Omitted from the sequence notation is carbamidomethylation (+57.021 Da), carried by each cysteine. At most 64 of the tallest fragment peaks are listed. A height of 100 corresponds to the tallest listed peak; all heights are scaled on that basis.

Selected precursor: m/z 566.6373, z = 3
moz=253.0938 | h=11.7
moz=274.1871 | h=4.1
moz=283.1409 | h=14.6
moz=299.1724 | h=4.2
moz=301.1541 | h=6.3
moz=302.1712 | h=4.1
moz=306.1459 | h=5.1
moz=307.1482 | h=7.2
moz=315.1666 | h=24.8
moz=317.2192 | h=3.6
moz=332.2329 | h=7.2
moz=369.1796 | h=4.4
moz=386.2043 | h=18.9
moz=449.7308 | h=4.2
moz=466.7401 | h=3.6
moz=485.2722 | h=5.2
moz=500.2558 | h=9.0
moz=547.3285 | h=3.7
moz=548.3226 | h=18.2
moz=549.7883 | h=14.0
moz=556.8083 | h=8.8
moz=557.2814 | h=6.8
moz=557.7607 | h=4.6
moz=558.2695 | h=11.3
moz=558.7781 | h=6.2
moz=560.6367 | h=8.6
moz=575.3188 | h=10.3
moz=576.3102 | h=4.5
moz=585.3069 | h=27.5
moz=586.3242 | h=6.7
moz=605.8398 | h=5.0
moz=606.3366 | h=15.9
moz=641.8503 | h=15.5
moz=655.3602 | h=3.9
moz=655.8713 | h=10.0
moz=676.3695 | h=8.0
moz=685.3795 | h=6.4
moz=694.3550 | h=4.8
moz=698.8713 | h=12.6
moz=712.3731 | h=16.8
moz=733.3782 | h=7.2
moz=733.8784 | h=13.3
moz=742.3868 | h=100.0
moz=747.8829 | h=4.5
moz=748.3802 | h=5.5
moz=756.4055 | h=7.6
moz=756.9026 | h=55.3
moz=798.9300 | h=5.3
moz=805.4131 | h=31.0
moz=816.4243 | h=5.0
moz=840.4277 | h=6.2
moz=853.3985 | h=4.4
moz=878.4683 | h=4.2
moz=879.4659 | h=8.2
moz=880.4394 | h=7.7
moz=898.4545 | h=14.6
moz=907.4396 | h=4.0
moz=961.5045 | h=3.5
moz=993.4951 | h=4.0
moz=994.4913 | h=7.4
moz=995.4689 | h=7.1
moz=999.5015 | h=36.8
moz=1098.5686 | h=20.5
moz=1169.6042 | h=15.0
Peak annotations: 332.2329 (y3); 575.3188 (y5); 712.3731 (y6); 898.4545 (y7); 449.7308 (y7 2+); 999.5015 (y8); 500.2558 (y8 2+); 1098.5686 (y9); 549.7883 (y9 2+); 1169.6042 (y10); 585.3069 (y10 2+); 641.8503 (y11 2+); 698.8713 (y12 2+); 742.3868 (y13 2+); 798.9300 (y14 2+); 302.1712 (b3); 880.4394 (y7-H2O); 733.3782 (y13-H2O 2+); 733.8784 (y13-NH3 2+); 560.6367 (p-H2O 3+); 299.1724 (int. NLA); 315.1666 (int. LSN); 386.2043 (int. SNLA)
Best match: TLSNLAVTWHNEGKK, probability 99%
Elemental formula: C75H120N22O23
Matched intensity: 53%
Bonds covered: 11 of 14
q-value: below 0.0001
Taxon: Myxococcus xanthus

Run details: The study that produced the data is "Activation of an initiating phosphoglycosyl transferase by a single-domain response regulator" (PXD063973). The biological material was derived from Myxococcus xanthus DK 1622. Recorded for this sample: strain: DK1622 background; material: cells. Digest: trypsin. The measurements used Orbitrap Exploris 480 as the mass spectrometer and HCD for fragmentation.